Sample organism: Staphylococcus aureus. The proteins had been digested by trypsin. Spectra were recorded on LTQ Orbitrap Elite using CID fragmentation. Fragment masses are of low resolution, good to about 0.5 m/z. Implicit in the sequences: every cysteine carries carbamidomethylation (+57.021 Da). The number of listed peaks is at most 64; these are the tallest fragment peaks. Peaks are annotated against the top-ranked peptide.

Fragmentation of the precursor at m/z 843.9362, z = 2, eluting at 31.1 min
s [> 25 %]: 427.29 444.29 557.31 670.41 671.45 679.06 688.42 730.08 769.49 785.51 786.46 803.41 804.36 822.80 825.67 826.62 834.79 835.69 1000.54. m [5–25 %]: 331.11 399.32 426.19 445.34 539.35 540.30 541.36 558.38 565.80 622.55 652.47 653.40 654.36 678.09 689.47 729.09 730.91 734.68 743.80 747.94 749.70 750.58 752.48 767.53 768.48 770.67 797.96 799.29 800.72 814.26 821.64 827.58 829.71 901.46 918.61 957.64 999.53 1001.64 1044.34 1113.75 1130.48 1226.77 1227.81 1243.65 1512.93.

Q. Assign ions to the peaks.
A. 444.29 is y3 +RIR | 688.42 is y5 +ED | 803.41 is y6 +D | 1130.48 is y9 +IVD | 565.80 is y9(2+) | 1243.65 is y10 +L | 622.55 is y10(2+) | 679.06 is y11(2+) +I | 800.72 is y13(2+) +NE | 331.11 is b3 +SNE | 557.31 is b5 +IL | 670.41 is b6 +I | 769.49 is b7 +V | 999.53 is b9 +DD | 541.36 is y4-H2O | 901.46 is y7-NH3 | 1000.54 is y8-NH3 | 426.19 is b4-H2O | 539.35 is b5-H2O | 540.30 is b5-NH3 | 652.47 is b6-H2O | 653.40 is b6-NH3 | 752.48 is b7-NH3 | 427.29 is b4-NH3 or y3-NH3 | 834.79 is precursor-H2O(2+) | 445.34 is y3 isotope | 558.38 is b5 isotope | 671.45 is b6 isotope | 689.47 is y5 isotope | 770.67 is b7 isotope | 804.36 is y6 isotope | 1001.64 is y8-NH3 isotope

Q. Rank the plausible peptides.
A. SNEILIVDDEDRIR (high, 99%)

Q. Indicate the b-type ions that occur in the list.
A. b3, b5, b6, b7 and b9.